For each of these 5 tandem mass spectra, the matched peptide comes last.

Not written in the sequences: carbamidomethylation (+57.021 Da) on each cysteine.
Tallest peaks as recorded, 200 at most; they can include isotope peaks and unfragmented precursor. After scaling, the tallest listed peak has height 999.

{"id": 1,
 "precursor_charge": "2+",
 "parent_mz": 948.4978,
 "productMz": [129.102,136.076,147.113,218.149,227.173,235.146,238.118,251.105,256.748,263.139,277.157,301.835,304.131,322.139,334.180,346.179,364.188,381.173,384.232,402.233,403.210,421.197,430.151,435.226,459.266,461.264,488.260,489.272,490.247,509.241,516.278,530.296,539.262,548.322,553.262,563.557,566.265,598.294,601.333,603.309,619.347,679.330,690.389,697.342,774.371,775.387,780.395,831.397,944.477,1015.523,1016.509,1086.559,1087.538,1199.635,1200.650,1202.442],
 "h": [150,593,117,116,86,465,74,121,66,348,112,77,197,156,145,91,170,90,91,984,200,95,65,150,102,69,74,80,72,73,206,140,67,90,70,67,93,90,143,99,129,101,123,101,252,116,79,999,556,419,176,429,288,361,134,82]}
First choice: YVASYLLAALGGNSNPSAK [near certain]
Peaks accounted for: y9 (831.397); y4 (402.233); Imm-Y (136.076); y10 (944.477); a2 (235.146); y12 (1086.559); y11 (1015.523); y13 (1199.635); b2 (263.139); y8 (774.371); y5 (516.278); internal ASY-H2O (304.131); internal SYL (364.188); internal ASY (322.139); internal ASYL (435.226); y1-H2O (129.102); b3 (334.180); internal SY (251.105); y1 (147.113); y2 (218.149); y6 (603.309); b5-H2O (566.265); internal LL (227.173)

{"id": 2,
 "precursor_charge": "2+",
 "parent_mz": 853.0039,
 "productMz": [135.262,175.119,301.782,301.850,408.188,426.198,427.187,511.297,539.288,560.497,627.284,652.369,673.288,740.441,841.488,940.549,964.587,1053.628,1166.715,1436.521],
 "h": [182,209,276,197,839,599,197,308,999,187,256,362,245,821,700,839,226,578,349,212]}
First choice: [Gln->pyro-Glu]-QLGSGLLLVTGPLALNR [very likely]
Peaks accounted for: b6 (539.288); y9 (940.549); b5-H2O (408.188); y7 (740.441); y8 (841.488); b5 (426.198); y10 (1053.628); b7 (652.369); y11 (1166.715); y1 (175.119)

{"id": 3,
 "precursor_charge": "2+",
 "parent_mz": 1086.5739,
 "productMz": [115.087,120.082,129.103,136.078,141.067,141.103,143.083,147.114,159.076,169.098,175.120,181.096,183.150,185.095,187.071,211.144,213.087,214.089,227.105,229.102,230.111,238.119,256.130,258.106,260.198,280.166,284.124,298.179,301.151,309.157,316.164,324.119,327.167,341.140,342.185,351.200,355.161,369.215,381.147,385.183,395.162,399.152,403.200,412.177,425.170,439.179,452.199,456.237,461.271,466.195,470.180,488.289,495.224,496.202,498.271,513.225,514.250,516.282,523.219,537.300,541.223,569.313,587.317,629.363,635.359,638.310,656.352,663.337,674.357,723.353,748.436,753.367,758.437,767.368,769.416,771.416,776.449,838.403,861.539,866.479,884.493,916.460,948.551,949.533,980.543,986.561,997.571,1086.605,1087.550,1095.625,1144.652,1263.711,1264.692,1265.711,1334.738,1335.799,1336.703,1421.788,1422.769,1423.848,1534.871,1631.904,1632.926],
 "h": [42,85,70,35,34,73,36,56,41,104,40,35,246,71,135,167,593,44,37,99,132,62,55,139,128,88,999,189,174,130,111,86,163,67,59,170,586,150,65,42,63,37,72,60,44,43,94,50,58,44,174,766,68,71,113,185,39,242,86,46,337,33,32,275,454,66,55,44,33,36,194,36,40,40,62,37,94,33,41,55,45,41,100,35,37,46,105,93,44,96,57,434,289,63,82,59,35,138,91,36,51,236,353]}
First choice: GEPDAAPLSAPAFSLIFPMLK [near certain]
Peaks accounted for: b3 (284.124); y4 (488.289); internal PDAA (355.161); y5 (635.359); y11 (1263.711); b6 (541.223); internal PAFSLI (629.363); internal PAFSL (516.282); y15 (1631.904); y6 (748.436); b5 (470.180); internal SAPA (327.167); internal APLS (369.215); internal DAA (258.106); y13 (1421.788); b2 (187.071); y2 (260.198); internal PAF (316.164); y8 (948.551); y9 (1095.625); b6-H2O (523.219); Imm-F (120.082); y12 (1334.738); y1-H2O (129.103); b4-H2O (381.147); internal PML (342.185); y1 (147.114); a3 (256.130); y14 (1534.871); internal PLSAPA (537.300); a2 (159.076); y7 (861.539); b4 (399.152); b9 (838.403)

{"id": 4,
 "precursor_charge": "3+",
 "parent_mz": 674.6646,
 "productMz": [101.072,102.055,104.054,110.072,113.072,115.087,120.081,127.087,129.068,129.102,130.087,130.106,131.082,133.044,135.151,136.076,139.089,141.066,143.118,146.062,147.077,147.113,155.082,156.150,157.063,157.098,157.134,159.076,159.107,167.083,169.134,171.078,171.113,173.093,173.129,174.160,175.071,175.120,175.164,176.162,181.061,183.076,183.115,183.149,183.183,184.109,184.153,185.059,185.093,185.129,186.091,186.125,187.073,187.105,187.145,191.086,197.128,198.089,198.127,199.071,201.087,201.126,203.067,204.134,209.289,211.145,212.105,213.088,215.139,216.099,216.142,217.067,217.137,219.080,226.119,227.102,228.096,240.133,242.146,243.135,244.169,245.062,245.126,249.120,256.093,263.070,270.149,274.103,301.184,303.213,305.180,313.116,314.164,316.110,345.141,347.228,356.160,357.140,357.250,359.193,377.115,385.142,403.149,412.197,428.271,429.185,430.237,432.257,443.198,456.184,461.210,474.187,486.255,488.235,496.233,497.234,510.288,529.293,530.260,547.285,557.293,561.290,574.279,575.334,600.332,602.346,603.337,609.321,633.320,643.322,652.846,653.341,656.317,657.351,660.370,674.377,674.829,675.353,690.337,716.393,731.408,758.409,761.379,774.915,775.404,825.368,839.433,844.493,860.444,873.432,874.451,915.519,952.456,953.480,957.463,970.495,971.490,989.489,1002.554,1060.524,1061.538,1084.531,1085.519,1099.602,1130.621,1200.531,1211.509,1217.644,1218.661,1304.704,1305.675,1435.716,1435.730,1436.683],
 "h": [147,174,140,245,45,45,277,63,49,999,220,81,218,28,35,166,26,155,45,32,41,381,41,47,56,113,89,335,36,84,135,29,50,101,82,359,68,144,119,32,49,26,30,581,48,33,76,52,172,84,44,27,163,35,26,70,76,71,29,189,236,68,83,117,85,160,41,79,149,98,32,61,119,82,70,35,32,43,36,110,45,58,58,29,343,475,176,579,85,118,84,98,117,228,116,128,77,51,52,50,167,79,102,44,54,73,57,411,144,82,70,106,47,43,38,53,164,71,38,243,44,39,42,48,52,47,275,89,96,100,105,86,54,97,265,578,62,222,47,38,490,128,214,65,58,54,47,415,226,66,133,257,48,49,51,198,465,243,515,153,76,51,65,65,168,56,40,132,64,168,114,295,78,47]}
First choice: ASDAEIMSSQSALALDERK [near certain]
Peaks accounted for: y1-H2O (129.102); b3 (274.103); y9 (1002.554); y6 (731.408); y7 (844.493); y3 (432.257); y1 (147.113); b3-H2O (256.093); b2 (159.076); y13 (1435.716); y5 (660.370); y8 (915.519); y4 (547.285); y1-NH3 (130.087); a2 (131.082); Imm-E (102.055); y10 (1130.621); y12 (1304.704); b2-H2O (141.066); Imm-Q (101.072); Imm-M (104.054); y11 (1217.644); y2 (303.213); b4 (345.141); b5 (474.187); y12++ (652.846); internal SDAE (403.149); y11++ (609.321); y1-H2O 13C (130.106); internal EIMS (461.210); y14++ (774.915); y11-H2O++ (600.332); y15++ (839.433); y10-NH3++ (557.293); y4-NH3 (530.260)

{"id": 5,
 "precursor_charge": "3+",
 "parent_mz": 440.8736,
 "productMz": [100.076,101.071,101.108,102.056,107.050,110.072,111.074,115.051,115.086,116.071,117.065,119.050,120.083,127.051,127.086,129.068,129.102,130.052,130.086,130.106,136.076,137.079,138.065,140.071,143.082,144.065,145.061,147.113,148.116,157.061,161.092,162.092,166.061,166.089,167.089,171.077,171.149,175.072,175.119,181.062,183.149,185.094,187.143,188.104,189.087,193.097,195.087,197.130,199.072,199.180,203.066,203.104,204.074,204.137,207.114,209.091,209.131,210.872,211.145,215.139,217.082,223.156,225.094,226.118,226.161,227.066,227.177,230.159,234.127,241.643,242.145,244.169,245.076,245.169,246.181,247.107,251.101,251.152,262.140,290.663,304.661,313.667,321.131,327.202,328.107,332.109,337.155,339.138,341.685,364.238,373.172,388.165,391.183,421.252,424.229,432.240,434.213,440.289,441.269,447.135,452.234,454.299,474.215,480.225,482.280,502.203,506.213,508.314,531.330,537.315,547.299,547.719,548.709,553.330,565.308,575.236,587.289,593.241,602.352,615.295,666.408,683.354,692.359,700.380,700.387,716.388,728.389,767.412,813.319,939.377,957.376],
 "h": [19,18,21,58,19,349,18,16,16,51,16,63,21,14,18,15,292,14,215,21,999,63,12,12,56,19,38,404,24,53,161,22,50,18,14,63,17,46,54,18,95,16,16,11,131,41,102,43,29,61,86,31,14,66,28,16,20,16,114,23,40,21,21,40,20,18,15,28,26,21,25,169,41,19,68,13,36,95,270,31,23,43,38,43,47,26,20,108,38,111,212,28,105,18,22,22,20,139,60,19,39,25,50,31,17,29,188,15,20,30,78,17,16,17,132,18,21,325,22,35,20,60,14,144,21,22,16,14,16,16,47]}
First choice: IIHGSGYSDEDK [near certain]
Peaks accounted for: Imm-Y (136.076); y1 (147.113); Imm-H (110.072); y5 (593.241); y1-H2O (129.102); y2 (262.140); y1-NH3 (130.086); y3-H2O (373.172); y4 (506.213); b6 (565.308); b3 (364.238); y3 (391.183); internal HG (195.087); internal IH (251.152); internal SD (203.066); b6-H2O (547.299); Imm-Y 13C (137.079); a2 (199.180); Imm-E (102.056); y9 (957.376); internal SD-CO (175.072); internal DE (245.076); internal DE-CO (217.082); internal GS (145.061); internal YS (251.101); a6 (537.315); internal SDE (332.109); y1 13C (148.116); y1-H2O 13C (130.106); Imm-K (101.108); internal IH-CO (223.156); internal SDED (447.135); y5-H2O (575.236); b4 (421.252); Imm-H 13C (111.074); internal DE-H2O (227.066); y10++ (547.719); y9-H2O (939.377); internal GS-CO (117.065); y7 (813.319); b2 (227.177); internal GS-H2O (127.051)

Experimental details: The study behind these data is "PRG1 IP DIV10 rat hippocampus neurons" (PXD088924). The sample originates from Rattus norvegicus. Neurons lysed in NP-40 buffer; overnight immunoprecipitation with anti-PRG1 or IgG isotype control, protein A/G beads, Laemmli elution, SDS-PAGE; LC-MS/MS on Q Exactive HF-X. The digestion used trypsin. Spectra were acquired on Q Exactive HF-X. The peak lists were processed by MaxQuant, which moves fragments of known charge to their 1+ m/z.